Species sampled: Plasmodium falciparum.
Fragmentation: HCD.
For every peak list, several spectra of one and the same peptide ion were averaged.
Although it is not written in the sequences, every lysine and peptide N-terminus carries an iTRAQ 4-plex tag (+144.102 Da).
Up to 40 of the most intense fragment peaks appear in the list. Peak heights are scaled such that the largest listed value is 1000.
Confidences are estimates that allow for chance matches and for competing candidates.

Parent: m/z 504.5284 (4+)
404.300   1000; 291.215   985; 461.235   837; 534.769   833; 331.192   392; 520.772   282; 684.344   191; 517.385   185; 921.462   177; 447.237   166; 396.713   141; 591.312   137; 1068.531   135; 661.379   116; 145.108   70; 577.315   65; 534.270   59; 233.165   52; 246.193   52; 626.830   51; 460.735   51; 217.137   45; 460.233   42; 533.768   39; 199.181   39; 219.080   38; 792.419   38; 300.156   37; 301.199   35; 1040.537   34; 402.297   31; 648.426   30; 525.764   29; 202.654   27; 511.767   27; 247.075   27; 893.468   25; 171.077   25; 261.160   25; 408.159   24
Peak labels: y1 at 291.22, y2 at 404.30, y2 2+ at 202.65, y3 at 517.39, y4 at 648.43, b3 at 661.38, b3 2+ at 331.19, b4 at 792.42, b4 2+ at 396.71, b5 at 921.46, b5 2+ at 461.24, b6 at 1068.53, b6 2+ at 534.77, b7 2+ at 591.31, b8 2+ at 626.83, b9 2+ at 684.34, b6-H2O 2+ at 525.76, a5 at 893.47, a6 at 1040.54, int(DM-CO) at 219.08, int(FI-CO) at 233.17, int(DM) at 247.08, int(FI) at 261.16, int(IAD) at 300.16, int(MEF) at 408.16, cleaved tag at 145.11
Proposed peptides:
* EKDMEFIADMLLK, 0.99
PTMs: only the fixed ones
Calculated monoisotopic mass: 2014.0844 Da
Backbone bonds with an ion: 10 of 12
Protein: Serine hydroxymethyltransferase (SHMT, Q8I566)
Location: 384-396
Species: Plasmodium falciparum